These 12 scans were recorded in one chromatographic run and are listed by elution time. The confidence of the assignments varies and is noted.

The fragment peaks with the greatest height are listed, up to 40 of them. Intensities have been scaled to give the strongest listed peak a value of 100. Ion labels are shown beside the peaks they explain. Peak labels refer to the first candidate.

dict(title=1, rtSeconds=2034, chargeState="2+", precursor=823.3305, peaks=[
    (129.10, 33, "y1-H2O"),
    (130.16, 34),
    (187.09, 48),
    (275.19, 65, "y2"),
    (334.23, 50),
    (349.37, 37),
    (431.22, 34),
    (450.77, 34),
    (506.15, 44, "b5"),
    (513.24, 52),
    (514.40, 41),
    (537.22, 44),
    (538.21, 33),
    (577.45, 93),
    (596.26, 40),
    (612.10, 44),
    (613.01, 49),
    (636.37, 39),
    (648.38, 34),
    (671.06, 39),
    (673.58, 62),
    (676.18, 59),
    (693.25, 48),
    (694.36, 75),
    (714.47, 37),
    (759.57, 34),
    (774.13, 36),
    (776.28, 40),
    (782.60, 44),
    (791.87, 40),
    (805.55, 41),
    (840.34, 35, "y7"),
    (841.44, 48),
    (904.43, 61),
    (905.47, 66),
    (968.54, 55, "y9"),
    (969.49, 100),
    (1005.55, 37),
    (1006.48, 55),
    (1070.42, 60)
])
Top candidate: GDGEM(ox)ATGAMGVM(diox)DQK
Assignment confidence: very low, 25%
Alternatives: GDGEM(ox)ATGAM(diox)GVMDQK (very low, 10%); GDGEMATGAM(diox)GVM(ox)DQK (very low, 5%)
The doubt is over which residue is modified.

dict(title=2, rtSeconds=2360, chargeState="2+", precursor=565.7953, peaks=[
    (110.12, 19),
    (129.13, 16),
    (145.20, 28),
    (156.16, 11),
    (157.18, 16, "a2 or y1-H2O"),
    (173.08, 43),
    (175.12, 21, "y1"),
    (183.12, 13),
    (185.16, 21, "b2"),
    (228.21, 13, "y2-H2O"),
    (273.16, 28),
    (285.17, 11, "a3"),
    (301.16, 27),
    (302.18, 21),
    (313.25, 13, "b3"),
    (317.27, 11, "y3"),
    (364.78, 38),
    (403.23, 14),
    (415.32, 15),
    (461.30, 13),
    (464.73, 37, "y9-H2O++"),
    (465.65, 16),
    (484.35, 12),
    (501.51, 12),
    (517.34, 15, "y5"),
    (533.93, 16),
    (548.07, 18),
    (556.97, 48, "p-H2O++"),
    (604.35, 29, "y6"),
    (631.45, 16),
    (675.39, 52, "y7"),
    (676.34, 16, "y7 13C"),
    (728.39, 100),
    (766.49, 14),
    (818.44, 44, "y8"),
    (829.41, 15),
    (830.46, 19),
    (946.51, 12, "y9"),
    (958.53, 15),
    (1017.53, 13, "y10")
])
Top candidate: LAQE(me)ASAEAAR
Assignment confidence: fairly high, 90%
Chemical formula: C46H79N15O18

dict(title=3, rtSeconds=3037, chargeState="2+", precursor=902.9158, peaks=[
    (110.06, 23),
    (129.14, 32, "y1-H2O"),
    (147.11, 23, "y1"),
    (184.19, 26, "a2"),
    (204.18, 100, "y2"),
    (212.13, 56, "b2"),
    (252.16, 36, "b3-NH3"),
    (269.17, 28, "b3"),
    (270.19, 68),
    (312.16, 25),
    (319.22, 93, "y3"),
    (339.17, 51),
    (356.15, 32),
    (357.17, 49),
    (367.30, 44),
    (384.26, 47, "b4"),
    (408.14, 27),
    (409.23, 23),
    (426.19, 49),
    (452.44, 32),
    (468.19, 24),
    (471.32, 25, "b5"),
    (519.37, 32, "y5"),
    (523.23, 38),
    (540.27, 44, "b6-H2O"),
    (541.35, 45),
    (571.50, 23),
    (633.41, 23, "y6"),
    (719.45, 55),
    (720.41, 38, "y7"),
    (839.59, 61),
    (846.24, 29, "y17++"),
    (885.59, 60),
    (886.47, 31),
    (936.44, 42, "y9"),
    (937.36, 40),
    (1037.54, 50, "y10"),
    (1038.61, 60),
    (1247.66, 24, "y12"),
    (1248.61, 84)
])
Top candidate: NPGN(deam)SSPITSESNSIDGK
Assignment confidence: fairly high, 90%
Chemical formula: C72H117N21O33

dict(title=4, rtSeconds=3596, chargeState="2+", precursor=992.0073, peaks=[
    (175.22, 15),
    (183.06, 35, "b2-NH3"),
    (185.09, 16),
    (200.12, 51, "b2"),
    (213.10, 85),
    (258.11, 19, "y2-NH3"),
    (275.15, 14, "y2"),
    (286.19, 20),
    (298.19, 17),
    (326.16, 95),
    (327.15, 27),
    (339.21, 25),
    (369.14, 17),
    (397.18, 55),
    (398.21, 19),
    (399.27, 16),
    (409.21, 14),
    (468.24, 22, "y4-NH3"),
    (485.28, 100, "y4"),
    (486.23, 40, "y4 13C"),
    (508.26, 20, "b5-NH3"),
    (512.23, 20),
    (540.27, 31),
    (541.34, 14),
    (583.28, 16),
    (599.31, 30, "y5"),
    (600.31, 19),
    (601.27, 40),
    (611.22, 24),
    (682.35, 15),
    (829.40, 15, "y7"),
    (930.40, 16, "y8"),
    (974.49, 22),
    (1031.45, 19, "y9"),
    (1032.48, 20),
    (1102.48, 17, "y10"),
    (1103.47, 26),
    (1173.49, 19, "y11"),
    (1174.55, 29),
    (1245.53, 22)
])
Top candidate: AQPDLAE(me)AAATTTENPLQK
Assignment confidence: medium, 75%
Alternatives: AQPD(me)LAEAAATTTENPLQK (very low, 10%)
The doubt is over which residue is modified.

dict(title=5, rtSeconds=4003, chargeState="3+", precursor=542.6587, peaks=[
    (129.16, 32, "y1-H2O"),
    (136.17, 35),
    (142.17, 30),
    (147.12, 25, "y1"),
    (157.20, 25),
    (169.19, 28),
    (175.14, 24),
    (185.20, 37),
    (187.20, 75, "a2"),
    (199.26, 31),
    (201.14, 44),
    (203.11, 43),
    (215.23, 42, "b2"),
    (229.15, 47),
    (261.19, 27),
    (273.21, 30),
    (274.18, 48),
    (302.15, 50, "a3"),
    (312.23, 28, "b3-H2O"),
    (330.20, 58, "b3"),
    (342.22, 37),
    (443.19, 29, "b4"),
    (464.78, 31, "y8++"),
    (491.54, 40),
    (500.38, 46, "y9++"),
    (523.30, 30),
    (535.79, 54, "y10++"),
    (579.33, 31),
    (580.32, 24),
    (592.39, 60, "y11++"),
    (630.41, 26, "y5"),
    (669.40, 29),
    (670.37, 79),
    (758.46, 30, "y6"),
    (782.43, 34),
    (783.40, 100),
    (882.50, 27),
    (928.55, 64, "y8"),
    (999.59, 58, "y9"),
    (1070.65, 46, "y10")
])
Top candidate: LTDILAAGLQQK(cam)GLK
Assignment confidence: medium, 70%

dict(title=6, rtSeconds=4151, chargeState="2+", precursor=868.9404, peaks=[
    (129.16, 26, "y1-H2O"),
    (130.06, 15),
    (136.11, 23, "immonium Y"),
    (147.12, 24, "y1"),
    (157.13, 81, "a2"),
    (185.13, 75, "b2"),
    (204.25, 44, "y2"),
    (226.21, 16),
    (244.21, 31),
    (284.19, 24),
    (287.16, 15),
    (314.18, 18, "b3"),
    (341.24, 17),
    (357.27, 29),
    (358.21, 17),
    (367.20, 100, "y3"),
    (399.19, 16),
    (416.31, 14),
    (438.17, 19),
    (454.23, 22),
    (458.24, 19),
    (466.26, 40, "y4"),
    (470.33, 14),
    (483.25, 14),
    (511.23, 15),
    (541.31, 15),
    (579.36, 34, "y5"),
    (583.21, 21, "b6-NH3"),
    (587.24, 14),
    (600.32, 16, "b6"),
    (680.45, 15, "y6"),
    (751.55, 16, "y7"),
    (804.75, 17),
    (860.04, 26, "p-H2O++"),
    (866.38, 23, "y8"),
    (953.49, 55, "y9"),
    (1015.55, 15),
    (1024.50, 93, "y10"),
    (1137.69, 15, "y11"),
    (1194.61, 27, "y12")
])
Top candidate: ALENN(deam)GIASDATLVYGK
Assignment confidence: low, 60%
Alternatives: ALEN(deam)NGIASDATLVYGK (low, 40%)
The doubt is over which residue is modified.
Protein's organism: Salmonella phage

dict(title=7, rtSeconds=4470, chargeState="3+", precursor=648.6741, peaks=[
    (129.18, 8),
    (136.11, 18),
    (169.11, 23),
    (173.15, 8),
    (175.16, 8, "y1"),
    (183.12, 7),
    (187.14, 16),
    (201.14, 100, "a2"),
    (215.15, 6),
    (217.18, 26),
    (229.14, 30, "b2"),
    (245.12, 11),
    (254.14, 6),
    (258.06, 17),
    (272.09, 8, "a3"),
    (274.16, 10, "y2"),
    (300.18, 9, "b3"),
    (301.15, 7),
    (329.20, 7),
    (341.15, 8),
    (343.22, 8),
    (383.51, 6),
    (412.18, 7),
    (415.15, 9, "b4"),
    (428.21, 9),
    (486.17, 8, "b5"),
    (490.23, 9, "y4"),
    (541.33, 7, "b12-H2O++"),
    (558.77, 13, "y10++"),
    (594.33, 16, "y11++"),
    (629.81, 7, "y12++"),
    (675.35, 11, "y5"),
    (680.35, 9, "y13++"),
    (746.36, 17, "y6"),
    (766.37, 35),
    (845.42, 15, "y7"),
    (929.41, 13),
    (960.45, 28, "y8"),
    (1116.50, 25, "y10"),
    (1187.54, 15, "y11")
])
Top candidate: DIADAVTAAGVDVAK(cam)SEVR
Assignment confidence: medium, 75%

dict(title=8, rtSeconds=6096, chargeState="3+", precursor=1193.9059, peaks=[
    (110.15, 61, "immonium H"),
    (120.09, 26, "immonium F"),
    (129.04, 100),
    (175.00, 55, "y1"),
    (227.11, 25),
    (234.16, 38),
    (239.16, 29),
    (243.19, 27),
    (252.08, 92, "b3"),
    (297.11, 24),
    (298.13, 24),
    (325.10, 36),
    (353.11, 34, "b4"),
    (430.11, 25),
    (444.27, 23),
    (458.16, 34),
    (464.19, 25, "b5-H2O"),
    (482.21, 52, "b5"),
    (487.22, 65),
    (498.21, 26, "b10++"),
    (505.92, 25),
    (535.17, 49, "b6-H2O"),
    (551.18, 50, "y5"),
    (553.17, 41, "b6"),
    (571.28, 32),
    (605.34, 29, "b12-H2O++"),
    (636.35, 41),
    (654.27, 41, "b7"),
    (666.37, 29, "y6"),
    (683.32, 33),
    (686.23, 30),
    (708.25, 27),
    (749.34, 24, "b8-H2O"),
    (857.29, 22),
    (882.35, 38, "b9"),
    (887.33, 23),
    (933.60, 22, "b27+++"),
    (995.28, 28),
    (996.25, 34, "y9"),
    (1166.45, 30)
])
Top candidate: GGHTEATIDLMTLAGFKPAGVLC(cam)ELTNDDGTM(ox)AR via the M+1 peak
Assignment confidence: fairly high, 85%
Chemical formula: C150H244N42O53S3

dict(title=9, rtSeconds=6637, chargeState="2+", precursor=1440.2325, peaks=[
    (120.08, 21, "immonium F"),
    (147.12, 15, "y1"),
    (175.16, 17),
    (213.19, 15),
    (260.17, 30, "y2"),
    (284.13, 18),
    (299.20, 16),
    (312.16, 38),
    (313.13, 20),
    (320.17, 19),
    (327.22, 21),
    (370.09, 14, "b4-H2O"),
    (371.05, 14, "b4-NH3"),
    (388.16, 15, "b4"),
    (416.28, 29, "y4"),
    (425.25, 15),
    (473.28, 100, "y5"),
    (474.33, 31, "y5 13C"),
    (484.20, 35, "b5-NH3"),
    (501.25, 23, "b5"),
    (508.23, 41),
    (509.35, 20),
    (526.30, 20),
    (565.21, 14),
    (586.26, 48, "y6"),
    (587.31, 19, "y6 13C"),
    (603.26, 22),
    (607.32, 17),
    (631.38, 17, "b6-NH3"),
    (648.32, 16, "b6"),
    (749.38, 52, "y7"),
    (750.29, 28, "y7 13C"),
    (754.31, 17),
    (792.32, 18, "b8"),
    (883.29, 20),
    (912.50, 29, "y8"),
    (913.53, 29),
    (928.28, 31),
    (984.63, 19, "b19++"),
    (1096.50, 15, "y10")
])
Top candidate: N(deam)GTNLFSGDKYAGLSEQALYYIGGVIK
Assignment confidence: medium, 75%
Alternatives: NGTN(deam)LFSGDKYAGLSEQALYYIGGVIK (very low, 25%)
The doubt is over which residue is modified.

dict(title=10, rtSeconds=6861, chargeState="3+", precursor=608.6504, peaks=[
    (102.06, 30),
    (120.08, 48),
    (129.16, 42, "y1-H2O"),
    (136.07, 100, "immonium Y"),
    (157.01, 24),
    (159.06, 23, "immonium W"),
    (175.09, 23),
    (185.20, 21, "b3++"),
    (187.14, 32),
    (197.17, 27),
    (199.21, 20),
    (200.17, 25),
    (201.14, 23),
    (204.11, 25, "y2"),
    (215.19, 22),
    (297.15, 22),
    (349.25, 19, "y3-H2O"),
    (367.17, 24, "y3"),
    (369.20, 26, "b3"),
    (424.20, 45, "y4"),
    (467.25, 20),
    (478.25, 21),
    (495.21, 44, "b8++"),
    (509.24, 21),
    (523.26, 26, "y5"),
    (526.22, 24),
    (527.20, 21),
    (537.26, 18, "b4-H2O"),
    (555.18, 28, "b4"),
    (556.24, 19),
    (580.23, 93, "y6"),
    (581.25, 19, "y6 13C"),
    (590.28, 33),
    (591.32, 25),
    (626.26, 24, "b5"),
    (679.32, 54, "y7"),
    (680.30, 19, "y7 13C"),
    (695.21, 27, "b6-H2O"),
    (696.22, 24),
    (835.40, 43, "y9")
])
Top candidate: (+26)-LNDWASIYGVVGVGYGK
Assignment confidence: fairly high, 85%

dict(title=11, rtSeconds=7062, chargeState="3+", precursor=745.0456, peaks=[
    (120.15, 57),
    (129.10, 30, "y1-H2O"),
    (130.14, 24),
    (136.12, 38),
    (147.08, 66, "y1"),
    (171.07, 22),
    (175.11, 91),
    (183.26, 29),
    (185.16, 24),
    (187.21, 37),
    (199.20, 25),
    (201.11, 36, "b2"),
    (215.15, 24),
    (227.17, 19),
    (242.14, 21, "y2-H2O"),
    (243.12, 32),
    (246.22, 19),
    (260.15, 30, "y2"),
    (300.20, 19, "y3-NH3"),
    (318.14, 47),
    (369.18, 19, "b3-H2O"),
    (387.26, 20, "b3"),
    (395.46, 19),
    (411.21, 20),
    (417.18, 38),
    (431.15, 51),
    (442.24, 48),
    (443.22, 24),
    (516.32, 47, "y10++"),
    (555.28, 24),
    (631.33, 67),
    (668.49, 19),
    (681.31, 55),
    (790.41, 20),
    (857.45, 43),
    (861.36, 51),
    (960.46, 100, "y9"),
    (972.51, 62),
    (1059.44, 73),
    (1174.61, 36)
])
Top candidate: (+26)-SSWSRSEWIGAGRMAIDGLK
Assignment confidence: low, 40%

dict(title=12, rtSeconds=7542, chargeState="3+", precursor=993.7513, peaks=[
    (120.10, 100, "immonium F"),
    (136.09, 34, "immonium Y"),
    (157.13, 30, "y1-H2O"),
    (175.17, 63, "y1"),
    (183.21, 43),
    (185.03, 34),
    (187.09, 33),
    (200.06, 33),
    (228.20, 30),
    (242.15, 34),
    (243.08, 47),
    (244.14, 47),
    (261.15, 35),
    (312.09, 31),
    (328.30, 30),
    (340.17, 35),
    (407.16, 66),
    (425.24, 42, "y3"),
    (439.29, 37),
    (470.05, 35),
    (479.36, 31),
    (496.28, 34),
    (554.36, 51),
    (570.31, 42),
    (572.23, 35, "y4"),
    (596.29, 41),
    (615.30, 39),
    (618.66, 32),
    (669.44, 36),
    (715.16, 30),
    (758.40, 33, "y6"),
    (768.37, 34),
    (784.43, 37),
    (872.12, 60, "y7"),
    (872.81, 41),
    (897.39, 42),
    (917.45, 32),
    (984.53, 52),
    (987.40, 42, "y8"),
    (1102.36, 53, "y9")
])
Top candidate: MGTDNLFQTGFDFSDSLDDNGEFSYR via the M+1 peak
Assignment confidence: low, 40%
Alternatives: MGTDN(deam)LFQTGFDFSDSLDDNGEFSYR (very low, 30%); MGTDNLFQ(deam)TGFDFSDSLDDNGEFSYR (very low, 20%)
The 1 Da shift has two readings: isotope or deamidation.

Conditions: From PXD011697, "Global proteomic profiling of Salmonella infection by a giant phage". Sample species: Salmonella phage SPN3US. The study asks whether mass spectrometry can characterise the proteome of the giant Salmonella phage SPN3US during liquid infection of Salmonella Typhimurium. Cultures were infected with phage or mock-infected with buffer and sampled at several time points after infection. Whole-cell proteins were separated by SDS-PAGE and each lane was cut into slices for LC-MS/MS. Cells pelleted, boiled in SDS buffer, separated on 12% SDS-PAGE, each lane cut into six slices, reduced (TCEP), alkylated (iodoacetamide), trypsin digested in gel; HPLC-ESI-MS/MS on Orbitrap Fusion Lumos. Sample details: material: cells; medium: M9CA medium with glucose. Protein digestion was performed with trypsin. Run on Orbitrap Fusion Lumos. MS2 resolution: low (0.5 m/z tolerance).